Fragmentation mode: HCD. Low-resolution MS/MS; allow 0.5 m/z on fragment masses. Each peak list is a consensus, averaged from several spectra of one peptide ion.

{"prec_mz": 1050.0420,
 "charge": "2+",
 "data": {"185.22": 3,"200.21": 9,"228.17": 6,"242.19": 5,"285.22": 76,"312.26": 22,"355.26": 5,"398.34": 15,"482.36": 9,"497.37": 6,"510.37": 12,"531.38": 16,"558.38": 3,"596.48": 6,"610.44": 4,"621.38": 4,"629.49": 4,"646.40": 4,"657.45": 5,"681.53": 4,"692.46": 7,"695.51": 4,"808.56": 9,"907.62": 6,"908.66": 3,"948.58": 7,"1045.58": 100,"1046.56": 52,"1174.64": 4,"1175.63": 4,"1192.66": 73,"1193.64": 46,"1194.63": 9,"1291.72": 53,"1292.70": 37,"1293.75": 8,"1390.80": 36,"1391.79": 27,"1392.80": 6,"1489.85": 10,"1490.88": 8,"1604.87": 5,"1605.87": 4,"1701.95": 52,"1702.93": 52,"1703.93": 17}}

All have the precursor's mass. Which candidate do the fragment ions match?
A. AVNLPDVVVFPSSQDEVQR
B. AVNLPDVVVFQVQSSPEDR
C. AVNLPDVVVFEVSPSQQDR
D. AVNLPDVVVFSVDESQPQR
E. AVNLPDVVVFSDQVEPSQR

Answer: A

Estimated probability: 0.99
Identified fragments: b3 285.22; b4 398.34; y4 531.38; b6 610.44; y5-NH3 629.49; y5 646.40; a7 681.53; b7-NH3 692.46; b8 808.56; b9 907.62; b9+i 908.66; y8 948.58; y9 1045.58; y9+i 1046.56; y10-H2O 1174.64; y10-NH3 1175.63; y10 1192.66; y10+i 1193.64; y11 1291.72; y11+i 1292.70; y12 1390.80; y12+i 1391.79; y13 1489.85; y13+i 1490.88; y14 1604.87; y14+i 1605.87; y15 1701.95; y15+i 1702.93